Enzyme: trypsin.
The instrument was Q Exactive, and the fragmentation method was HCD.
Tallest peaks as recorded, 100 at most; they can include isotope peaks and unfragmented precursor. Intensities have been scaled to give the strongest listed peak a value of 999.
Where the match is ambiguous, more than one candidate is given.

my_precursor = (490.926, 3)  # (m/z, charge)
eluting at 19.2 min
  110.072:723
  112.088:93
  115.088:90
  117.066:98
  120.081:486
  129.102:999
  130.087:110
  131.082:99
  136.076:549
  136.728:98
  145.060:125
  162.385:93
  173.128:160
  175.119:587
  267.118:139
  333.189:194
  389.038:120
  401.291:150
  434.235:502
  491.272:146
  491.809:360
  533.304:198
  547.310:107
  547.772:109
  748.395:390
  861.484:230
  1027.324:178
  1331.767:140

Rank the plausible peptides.
SGQSLHISQVTASR
Assignment confidence: almost certain, 99%
Not ruled out: n/a

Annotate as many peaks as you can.
110.072 immonium H, 112.088 immonium R-NH3, 117.066 a2, 145.060 b2, 175.119 y1, 333.189 y3, 434.235 y4, 533.304 y5, 547.310 y10-H2O++, 748.395 y7, 861.484 y8

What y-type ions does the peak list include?
y1, y3, y4, y5, y7 and y8.

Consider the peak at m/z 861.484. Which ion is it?
The ion at m/z 861.484 is y8, corresponding to the last 8 residues (ISQVTASR), charge 1+.

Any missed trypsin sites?
Zero.